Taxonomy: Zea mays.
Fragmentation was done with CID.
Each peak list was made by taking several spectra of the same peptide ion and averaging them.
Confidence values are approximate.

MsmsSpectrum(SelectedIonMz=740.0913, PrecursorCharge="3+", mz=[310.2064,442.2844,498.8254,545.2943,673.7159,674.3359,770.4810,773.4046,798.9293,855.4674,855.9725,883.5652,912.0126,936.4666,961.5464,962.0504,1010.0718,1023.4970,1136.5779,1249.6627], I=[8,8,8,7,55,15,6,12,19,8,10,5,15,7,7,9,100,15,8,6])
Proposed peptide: AQPVLLPHLLLSYVEQLER, 99%
Modified residues: none
Formula: C103H168N26O28
Theoretical neutral mass: 2217.2521 Da
Intensity explained: 92%
Bonds covered: 12 of 18
Order not shown by the fragments: A1-Q2, P7-L9, Q16-R19
Interpreted peaks:
mz,ion
310.2064,PVL internal
545.2943,y4
673.7159,y17^3+
674.3359,y5
773.4046,y6
798.9293,y13^2+
855.4674,y14^2+
855.9725,y14^2+ iso1
912.0126,y15^2+
936.4666,y7
961.5464,y16^2+
962.0504,y16^2+ iso1
1010.0718,y17^2+
1023.4970,y8
1136.5779,y9
1249.6627,y10